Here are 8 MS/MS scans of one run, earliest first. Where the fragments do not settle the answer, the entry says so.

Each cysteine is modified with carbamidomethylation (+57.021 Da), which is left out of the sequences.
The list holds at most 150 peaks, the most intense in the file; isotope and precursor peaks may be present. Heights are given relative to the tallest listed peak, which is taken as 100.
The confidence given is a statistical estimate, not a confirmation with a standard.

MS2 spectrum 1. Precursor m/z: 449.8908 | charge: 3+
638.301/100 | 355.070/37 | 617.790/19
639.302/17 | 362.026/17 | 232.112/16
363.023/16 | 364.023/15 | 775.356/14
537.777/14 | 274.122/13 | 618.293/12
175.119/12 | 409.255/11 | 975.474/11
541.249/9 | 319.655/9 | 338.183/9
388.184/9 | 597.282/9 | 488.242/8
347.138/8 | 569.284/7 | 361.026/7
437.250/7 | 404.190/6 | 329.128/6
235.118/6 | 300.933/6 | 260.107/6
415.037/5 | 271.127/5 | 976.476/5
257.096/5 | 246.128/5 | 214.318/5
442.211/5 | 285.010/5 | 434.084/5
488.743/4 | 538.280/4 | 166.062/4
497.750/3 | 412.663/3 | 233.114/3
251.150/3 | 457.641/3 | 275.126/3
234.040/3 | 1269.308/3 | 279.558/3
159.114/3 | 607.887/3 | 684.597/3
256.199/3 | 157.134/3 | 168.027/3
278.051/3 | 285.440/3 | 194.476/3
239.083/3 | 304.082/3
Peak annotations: 175.119 [y1 +R] | 404.190 [y3 +ND] | 541.249 [y4 +H] | 271.127 [y4++] | 638.301 [y5 +P] | 319.655 [y5++] | 775.356 [y6 +H] | 388.184 [y6++] | 975.474 [y8 +SL] | 488.242 [y8++] | 537.777 [y9++ +V] | 617.790 [y10++ +C] | 274.122 [b2 +IC] | 442.211 [b4-H2O] | 246.128 [a2] | 232.112 [int CV-CO] | 235.118 [int HP] | 251.150 [int LH] | 260.107 [int CV] | 329.128 [int CVS-H2O] | 338.183 [int SLH] | 347.138 [int CVS] | 437.250 [int VSLH] | 233.114 [int CV-CO isotope] | 275.126 [b2 isotope] | 488.743 [y8++ isotope] | 538.280 [y9++ isotope] | 618.293 [y10++ isotope] | 639.302 [y5 isotope] | 976.476 [y8 isotope]
Candidates, best first:
1. ICVSLHPHNDR, 0.98
Observed mass: 1346.651 Da

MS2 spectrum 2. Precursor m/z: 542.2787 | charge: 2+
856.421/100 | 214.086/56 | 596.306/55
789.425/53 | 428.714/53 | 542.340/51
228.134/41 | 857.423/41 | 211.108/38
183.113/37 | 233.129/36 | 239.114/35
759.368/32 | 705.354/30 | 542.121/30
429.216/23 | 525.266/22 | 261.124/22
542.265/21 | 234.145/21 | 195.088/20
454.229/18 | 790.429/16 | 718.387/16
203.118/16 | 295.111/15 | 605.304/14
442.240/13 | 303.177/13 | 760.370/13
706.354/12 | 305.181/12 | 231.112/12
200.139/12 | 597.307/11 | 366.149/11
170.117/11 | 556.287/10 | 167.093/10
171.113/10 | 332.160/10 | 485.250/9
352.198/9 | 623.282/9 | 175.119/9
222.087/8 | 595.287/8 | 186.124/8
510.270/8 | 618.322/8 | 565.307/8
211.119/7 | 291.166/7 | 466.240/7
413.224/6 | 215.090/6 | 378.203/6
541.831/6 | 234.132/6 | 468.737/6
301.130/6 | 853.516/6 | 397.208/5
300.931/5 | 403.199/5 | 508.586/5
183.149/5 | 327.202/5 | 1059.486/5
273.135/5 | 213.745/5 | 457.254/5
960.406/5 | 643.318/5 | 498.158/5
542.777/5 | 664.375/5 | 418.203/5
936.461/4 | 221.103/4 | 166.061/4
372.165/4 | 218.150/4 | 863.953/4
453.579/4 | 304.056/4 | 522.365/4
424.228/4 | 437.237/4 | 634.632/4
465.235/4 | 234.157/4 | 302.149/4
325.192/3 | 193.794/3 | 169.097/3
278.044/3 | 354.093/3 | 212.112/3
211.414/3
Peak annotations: 234.145 [y2 +SK] | 397.208 [y3 +Y] | 454.229 [y4 +G] | 525.266 [y5 +A] | 596.306 [y6 +A] | 759.368 [y7 +Y] | 856.421 [y8 +P] | 428.714 [y8++] | 228.134 [b2 +LN] | 211.108 [b2-NH3] | 200.139 [a2] | 332.160 [int PYA] | 403.199 [int PYAA] | 623.282 [int PYAAGY] | 212.112 [b2-NH3 isotope] | 429.216 [y8++ isotope] | 597.307 [y6 isotope] | 760.370 [y7 isotope] | 857.423 [y8 isotope]
Candidates, best first:
1. LNPYAAGYSK, 0.98
Observed mass: 1082.543 Da

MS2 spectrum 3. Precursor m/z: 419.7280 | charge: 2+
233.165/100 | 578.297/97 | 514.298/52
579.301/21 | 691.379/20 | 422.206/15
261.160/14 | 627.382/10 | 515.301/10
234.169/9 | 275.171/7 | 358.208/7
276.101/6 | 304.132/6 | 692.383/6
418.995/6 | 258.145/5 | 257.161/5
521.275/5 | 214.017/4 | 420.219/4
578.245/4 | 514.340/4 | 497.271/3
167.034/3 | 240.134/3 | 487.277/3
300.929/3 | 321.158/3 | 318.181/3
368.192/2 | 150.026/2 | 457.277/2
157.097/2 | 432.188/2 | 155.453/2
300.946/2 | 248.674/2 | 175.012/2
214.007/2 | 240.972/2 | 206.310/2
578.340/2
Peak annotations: 275.171 [y2 +QK] | 422.206 [y3 +M[Oxidation]] | 521.275 [y4 +V] | 578.297 [y5 +G] | 691.379 [y6 +L] | 261.160 [b2 +FL] | 318.181 [b3 +G] | 257.161 [y2-H2O] | 258.145 [y2-NH3] | 358.208 [y3-CH4SO] | 457.277 [y4-CH4SO] | 514.298 [y5-CH4SO] | 627.382 [y6-CH4SO] | 233.165 [a2] | 157.097 [int GV] | 276.101 [int M[Oxidation]Q] | 304.132 [int GVM[Oxidation]] | 432.188 [int GVM[Oxidation]Q] | 234.169 [a2 isotope] | 515.301 [y5-CH4SO isotope] | 579.301 [y5 isotope] | 692.383 [y6 isotope]
Candidates, best first:
1. FLGVM[Oxidation]QK, 0.90
Observed mass: 837.441 Da

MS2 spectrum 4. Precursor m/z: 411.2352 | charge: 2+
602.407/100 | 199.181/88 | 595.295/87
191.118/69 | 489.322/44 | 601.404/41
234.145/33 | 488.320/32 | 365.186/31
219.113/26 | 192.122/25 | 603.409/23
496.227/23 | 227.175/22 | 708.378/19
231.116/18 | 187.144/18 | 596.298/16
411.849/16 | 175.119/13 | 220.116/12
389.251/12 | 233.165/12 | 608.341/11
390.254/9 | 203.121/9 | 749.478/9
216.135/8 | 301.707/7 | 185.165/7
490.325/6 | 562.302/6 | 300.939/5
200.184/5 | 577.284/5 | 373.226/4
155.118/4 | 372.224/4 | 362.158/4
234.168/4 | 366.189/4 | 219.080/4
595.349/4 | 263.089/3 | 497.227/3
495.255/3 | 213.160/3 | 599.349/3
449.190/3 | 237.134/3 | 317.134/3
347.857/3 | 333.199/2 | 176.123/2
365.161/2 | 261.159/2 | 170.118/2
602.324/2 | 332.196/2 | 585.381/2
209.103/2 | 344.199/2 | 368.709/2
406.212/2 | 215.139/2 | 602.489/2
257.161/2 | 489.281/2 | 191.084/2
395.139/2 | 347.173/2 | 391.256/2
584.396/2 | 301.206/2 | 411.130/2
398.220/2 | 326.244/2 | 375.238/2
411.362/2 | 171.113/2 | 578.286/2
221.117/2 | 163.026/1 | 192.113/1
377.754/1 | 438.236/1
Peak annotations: 234.145 [y2 +SK] | 365.186 [y3 +M] | 496.227 [y4 +M] | 595.295 [y5 +V] | 708.378 [y6 +I] | 227.175 [b2 +LI] | 326.244 [b3 +V] | 216.135 [y2-H2O] | 347.173 [y3-H2O] | 577.284 [y5-H2O] | 199.181 [a2] | 344.199 [int IVM] | 362.158 [int VMM] | 449.190 [int VMMS] | 200.184 [a2 isotope] | 366.189 [y3 isotope] | 497.227 [y4 isotope] | 578.286 [y5-H2O isotope] | 596.298 [y5 isotope]
Candidates, best first:
1. LIVMMSK, 0.80
Observed mass: 820.456 Da

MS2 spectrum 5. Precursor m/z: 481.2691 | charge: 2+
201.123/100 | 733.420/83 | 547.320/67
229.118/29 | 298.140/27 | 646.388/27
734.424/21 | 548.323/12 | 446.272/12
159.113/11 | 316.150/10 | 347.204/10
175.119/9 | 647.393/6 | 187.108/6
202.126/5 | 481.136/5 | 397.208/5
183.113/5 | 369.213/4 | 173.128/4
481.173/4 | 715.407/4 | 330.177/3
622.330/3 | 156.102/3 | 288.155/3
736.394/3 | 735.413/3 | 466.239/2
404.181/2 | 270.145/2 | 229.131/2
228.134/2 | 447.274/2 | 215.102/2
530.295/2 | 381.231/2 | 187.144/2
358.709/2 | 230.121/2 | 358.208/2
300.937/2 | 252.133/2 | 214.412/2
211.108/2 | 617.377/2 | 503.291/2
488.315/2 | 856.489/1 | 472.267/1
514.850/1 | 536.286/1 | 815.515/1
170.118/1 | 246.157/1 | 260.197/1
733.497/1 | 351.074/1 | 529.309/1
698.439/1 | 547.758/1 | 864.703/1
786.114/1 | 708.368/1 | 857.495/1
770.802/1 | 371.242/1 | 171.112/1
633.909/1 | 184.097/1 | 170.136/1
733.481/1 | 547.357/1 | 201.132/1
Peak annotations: 175.119 [y1 +R] | 246.157 [y2 +A] | 347.204 [y3 +T] | 446.272 [y4 +V] | 547.320 [y5 +T] | 646.388 [y6 +V] | 733.420 [y7 +S] | 229.118 [b2 +DL] | 316.150 [b3 +S] | 229.131 [y2-NH3] | 330.177 [y3-NH3] | 529.309 [y5-H2O] | 530.295 [y5-NH3] | 715.407 [y7-H2O] | 358.208 [y7-H2O++] | 211.108 [b2-H2O] | 298.140 [b3-H2O] | 397.208 [b4-H2O] | 201.123 [a2] | 288.155 [a3] | 472.267 [prec-H2O++] | 159.113 [int SV-CO] | 187.108 [int SV] | 202.126 [a2 isotope] | 230.121 [b2 isotope] | 447.274 [y4 isotope] | 548.323 [y5 isotope] | 647.393 [y6 isotope] | 734.424 [y7 isotope]
Candidates, best first:
1. DLSVTVTAR, 0.99
Observed mass: 960.524 Da

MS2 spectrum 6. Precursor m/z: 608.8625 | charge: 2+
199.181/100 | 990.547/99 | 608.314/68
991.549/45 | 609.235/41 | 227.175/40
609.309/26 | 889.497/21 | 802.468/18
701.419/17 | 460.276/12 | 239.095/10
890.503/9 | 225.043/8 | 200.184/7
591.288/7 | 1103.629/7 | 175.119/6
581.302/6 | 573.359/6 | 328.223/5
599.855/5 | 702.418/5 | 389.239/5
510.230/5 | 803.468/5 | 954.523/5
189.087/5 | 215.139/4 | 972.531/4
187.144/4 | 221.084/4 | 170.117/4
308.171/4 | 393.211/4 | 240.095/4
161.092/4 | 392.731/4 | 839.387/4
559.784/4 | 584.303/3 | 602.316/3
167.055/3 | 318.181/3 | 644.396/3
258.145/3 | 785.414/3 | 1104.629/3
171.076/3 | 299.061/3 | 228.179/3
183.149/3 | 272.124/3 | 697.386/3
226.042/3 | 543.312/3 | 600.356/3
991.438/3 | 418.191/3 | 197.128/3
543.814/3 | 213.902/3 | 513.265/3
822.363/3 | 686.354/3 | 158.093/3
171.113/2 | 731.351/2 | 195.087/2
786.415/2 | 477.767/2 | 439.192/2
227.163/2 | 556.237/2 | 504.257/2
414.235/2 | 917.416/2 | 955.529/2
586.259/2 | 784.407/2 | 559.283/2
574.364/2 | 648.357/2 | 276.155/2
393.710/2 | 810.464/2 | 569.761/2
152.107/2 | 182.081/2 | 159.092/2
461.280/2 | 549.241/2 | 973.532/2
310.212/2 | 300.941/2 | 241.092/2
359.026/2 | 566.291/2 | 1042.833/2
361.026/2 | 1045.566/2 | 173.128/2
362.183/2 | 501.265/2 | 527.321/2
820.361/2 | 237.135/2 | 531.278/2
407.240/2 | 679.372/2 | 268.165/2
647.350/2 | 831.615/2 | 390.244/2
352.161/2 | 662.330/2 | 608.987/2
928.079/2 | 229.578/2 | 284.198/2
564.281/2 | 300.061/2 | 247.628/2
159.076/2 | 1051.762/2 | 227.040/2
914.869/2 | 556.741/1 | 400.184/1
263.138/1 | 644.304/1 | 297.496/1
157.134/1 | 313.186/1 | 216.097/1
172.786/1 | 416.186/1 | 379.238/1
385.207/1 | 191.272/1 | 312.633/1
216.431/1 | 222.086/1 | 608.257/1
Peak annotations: 276.155 [y2 +EK] | 389.239 [y3 +L] | 460.276 [y4 +A] | 573.359 [y5 +I] | 644.396 [y6 +A] | 701.419 [y7 +G] | 802.468 [y8 +T] | 889.497 [y9 +S] | 990.547 [y10 +T] | 1103.629 [y11 +I] | 227.175 [b2 +II] | 328.223 [b3 +T] | 258.145 [y2-H2O] | 392.731 [y8-H2O++] | 972.531 [y10-H2O] | 543.312 [y11-H2O++] | 310.212 [b3-H2O] | 810.464 [b9-H2O] | 199.181 [a2] | 599.855 [prec-H2O++] | 159.076 [int TG] | 161.092 [int TS-CO] | 171.076 [int TS-H2O] | 187.144 [int IT-CO] | 189.087 [int TS] | 197.128 [int IT-H2O] | 215.139 [int IT] | 313.186 [int GAIA] | 200.184 [a2 isotope] | 228.179 [b2 isotope] | 390.244 [y3 isotope] | 461.280 [y4 isotope] | 543.814 [y11-H2O++ isotope] | 574.364 [y5 isotope] | 600.356 [prec-H2O++ isotope] | 702.418 [y7 isotope] | 803.468 [y8 isotope] | 890.503 [y9 isotope] | 973.532 [y10-H2O isotope] | 991.549 [y10 isotope] | 1104.629 [y11 isotope]
Candidates, best first:
1. IITSTGAIALEK, 0.99
Observed mass: 1215.710 Da

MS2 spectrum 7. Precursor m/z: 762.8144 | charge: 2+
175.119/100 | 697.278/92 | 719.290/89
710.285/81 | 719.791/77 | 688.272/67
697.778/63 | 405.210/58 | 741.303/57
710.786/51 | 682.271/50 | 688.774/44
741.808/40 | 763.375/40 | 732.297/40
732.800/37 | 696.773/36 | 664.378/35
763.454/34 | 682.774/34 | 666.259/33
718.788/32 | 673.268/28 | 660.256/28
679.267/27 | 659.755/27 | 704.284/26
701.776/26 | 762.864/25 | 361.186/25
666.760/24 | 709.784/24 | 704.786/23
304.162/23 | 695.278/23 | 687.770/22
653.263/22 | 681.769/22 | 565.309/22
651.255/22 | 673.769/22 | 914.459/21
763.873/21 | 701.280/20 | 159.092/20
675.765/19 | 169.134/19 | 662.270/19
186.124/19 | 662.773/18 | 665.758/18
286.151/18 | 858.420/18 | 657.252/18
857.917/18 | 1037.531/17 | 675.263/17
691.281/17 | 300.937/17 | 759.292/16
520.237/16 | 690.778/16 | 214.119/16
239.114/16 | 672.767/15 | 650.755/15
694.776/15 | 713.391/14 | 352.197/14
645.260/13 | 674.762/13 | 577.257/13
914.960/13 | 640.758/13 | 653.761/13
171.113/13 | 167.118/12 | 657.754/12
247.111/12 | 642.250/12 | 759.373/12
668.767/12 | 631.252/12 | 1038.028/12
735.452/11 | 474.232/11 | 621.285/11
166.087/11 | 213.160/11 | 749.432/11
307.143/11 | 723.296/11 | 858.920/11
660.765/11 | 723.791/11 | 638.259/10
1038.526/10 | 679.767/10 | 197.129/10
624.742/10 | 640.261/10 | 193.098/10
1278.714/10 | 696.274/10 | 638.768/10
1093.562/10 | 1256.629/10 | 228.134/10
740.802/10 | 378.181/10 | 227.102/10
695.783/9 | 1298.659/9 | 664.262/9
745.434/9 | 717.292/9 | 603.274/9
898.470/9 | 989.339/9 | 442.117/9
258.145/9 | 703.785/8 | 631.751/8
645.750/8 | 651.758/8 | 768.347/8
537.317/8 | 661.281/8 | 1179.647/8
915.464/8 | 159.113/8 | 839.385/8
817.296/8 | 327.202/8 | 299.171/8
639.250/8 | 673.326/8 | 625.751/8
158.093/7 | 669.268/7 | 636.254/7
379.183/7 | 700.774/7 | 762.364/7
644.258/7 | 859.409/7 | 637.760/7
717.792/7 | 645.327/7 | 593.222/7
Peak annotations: nothing assigned
Candidates, best first: unknown
Observed mass: 1523.614 Da

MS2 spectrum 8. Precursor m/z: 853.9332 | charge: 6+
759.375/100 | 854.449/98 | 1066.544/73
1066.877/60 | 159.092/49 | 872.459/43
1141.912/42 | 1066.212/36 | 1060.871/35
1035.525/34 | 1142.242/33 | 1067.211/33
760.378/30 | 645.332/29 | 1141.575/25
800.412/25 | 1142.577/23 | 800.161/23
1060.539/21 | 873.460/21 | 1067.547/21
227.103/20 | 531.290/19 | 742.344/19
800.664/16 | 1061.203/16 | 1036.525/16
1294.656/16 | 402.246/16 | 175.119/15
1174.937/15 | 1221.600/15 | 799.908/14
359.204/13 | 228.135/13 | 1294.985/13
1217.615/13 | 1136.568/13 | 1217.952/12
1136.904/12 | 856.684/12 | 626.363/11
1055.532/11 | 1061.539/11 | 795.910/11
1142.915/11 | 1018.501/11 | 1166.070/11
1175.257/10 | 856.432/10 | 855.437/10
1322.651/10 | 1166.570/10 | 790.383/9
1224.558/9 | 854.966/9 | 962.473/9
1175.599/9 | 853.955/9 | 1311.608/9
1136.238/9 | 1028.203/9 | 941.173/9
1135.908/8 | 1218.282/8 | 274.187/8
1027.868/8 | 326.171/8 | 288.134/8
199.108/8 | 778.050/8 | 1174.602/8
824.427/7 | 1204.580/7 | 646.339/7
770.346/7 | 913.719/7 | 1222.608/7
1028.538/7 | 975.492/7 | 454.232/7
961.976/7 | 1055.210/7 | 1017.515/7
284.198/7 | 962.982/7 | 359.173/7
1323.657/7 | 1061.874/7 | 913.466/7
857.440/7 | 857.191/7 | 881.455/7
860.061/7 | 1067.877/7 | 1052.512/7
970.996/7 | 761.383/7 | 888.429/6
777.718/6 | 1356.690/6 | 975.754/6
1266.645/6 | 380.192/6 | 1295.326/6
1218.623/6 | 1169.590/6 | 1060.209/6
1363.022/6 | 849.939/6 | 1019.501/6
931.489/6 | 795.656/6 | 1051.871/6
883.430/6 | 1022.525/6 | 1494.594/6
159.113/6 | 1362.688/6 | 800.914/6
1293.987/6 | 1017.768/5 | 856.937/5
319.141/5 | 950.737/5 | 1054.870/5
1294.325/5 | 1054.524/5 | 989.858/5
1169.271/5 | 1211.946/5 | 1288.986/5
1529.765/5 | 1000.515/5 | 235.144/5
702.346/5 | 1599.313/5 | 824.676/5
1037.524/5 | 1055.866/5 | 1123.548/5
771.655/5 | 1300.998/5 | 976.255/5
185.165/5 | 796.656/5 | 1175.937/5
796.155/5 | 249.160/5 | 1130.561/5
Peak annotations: nothing assigned
Candidates, best first: unknown
Observed mass: 5117.556 Da

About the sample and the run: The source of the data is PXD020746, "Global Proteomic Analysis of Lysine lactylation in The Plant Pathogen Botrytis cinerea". Proteome-wide survey of lysine lactylation in the necrotrophic plant pathogen Botrytis cinerea. Mycelial proteins from a pooled set of cultures were digested, lactylated peptides were enriched with a pan anti-lactyllysine antibody and identified by LC-MS/MS; there is no comparison between conditions. Experimental condition: organism: Botrytis cinerea; strain: B05.10; material: mycelium; genotype: wild type; medium: YEPD; extract: anti-lactyllysine enriched tryptic peptides. The sample was digested using trypsin. Mass spectrometer: Q Exactive HF. Fragmentation method: HCD.